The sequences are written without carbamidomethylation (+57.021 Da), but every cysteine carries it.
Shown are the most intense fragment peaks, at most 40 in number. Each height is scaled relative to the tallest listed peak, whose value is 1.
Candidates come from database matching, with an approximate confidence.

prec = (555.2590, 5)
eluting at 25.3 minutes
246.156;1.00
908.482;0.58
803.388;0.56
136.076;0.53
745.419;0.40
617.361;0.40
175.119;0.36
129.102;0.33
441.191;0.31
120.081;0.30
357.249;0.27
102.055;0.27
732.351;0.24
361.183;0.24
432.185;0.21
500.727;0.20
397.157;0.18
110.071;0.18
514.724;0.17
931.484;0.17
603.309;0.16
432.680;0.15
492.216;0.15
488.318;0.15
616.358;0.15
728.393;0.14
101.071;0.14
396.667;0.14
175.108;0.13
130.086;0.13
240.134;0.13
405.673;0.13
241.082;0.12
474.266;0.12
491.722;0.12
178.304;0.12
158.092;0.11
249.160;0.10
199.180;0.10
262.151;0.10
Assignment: QIHHM[Oxidation]M[Oxidation]AFIEQEANEKAEEIDAR [98%]
Theoretical neutral mass: 2771.2643 Da | Intensity explained: 54% | Bonds covered: 11 of 22 | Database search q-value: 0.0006 | Protein match: Uncharacterized protein (O3P69_015884, A0AAW0T7W8) | Location: 11-33 | Measured neutral mass: 2771.259 Da | Order taken from the database: Q1-M6, I9-E15
What each peak is: y(1) (175.119); y(2) (246.156); y(3) (361.183); y(4) (474.266); y(5) (603.309); y(6) (732.351); y(7) (803.388); y(8) (931.484); b(6)^2+ (405.673); b(7)^2+ (441.191); b(8)^2+ (514.724); y(1)-NH3 (158.092); b(6)-H2O^2+ (396.667); b(6)-NH3^2+ (397.157); b(7)-H2O^2+ (432.185); b(7)-NH3^2+ (432.680); a(1) (101.071); immonium E (102.055); immonium H (110.071); immonium F (120.081)

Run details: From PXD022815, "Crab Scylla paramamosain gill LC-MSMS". The specimen is from Scylla paramamosain. Label-free proteomics of mud crab gills to study responses to low (5 ppt) and high (33 ppt) salinity compared with 25 ppt control, after 6 hours and 10 days of exposure. Three individuals per group were sampled. The proteins had been digested by trypsin. Note that the data were acquired on Orbitrap Fusion Lumos with HCD fragmentation.